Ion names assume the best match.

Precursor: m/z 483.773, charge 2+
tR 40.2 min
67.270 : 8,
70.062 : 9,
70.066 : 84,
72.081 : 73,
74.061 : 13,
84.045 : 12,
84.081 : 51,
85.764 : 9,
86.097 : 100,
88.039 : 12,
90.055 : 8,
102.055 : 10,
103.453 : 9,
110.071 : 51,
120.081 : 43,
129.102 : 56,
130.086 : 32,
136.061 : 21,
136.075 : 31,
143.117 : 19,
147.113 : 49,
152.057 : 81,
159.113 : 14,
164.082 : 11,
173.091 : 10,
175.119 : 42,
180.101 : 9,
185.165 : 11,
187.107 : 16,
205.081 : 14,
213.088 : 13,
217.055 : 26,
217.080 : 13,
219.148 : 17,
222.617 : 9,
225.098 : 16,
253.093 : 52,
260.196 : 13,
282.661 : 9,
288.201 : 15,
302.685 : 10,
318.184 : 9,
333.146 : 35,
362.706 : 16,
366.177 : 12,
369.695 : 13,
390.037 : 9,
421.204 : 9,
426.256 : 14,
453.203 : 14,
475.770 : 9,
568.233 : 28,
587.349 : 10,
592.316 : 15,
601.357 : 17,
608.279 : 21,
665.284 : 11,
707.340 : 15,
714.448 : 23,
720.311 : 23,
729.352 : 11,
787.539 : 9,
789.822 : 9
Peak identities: {"72.08": "immonium V", "84.05": "immonium Q-NH3", "84.08": "immonium K-NH3", "86.10": "immonium L/I", "88.04": "a1", "110.07": "immonium H", "129.10": "y1-H2O", "130.09": "y1-NH3", "147.11": "y1", "225.10": "a2", "253.09": "b2", "260.20": "y2", "366.18": "b3", "426.26": "y7²⁺", "601.36": "y5", "608.28": "b5", "707.34": "b6", "714.45": "y6"}
Candidate: DHLNQVIK
Estimated probability: 99%
Also possible: none in contention
Elemental formula: C42H71N13O13
Bonds covered: 6 of 7
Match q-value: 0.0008
Order not fixed by the main ion series: N4-Q5

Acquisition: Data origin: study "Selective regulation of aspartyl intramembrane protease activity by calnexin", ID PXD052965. The specimen is from Mus musculus. Testis lysed in 0.5% DDM, anti-SPPL2c sepharose immunoprecipitation, on-bead trypsin then Lys-C digestion, C18 desalting; nanoLC (120 min gradient) on Q Exactive HF, DDA Top10; Progenesis QIP label-free quantification. Sample conditions: material: testis; treatment: immunoprecipitation with anti-SPPL2c beads; extract: 0.5% DDM lysate, on-bead tryptic digest. For digestion, trypsin was used. Data acquired on Q Exactive HF.